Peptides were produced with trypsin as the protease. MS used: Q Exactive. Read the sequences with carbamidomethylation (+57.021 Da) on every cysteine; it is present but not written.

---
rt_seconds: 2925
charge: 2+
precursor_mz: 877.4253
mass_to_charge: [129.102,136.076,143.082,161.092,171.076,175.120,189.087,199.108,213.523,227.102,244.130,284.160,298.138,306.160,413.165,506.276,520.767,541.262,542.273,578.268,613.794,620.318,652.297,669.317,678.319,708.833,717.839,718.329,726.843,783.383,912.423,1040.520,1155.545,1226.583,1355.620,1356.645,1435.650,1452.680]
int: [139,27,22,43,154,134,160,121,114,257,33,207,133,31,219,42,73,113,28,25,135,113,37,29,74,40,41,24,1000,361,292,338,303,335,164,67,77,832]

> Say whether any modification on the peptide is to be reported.
Negative.

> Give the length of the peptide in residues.
Length: 15 residues.

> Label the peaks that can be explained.
mz,ion
175.120,y1 +R
306.160,y2 +M
506.276,y4 +SI
620.318,y5 +N
783.383,y6 +Y
912.423,y7 +E
1040.520,y8 +K
520.767,y8^2+
1155.545,y9 +D
1226.583,y10 +A
613.794,y10^2+
1355.620,y11 +E
678.319,y11^2+
1452.680,y12 +P
726.843,y12^2+
189.087,b2 +ST
669.317,y11-H2O^2+
1435.650,y12-NH3
717.839,y12-H2O^2+
718.329,y12-NH3^2+
171.076,b2-H2O
284.160,b3-H2O
161.092,a2
199.108,internal PE-CO
227.102,internal PE
244.130,internal DK
298.138,internal PEA
413.165,internal PEAD
541.262,internal PEADK
136.076,Y immonium

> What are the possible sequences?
{"STLPEADKEYNSIMR": "confident"}

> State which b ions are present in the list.
b2.

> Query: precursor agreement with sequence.
Error in ppm: +0.5 (calculated m/z 877.4249).

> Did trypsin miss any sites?
1 left uncut: after K8.